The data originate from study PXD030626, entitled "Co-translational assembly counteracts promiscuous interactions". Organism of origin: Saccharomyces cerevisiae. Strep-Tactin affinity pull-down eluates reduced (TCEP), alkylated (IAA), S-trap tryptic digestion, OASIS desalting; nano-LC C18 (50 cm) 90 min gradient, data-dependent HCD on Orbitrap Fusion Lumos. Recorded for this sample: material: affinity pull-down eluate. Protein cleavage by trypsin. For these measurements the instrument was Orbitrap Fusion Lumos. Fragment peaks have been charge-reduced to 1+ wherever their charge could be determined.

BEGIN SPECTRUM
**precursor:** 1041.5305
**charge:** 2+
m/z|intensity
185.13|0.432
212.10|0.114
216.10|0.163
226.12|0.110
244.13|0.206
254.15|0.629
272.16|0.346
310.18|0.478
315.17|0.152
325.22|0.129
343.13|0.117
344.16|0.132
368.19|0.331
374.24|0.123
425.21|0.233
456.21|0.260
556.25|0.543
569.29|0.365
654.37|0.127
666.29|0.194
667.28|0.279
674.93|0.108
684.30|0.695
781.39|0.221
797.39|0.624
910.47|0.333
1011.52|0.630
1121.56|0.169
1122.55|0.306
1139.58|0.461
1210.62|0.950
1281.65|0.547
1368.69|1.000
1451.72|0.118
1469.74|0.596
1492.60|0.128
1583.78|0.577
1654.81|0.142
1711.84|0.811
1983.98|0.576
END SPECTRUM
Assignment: AISVGANTSAAQTLLQMDYK, 0.99
Precursor error: +0.1 ppm | Source protein: Proteasome subunit alpha type-3 (PRE9, P23638) | Location: 162-181 | Order not fixed by the main ion series: A1-I2, Y19-K20
Assigned peaks:
mz,ion
1368.69,y12
1210.62,y10
1711.84,y16
684.30,y5
1011.52,y8
254.15,b3-H2O
797.39,y6
1469.74,y13
1583.78,y14
1281.65,y11
556.25,y4
310.18,y2
1139.58,y9
185.13,b2
272.16,b3
910.47,y7
1122.55,y9-NH3
667.28,y5-NH3
425.21,y3
244.13,int. SVG
666.29,y5-H2O
1121.56,y9-H2O
216.10,int. NT
315.17,int. SVGA
1654.81,y15
344.16,int. GANT
1451.72,y13-H2O
226.12,int. SVG-H2O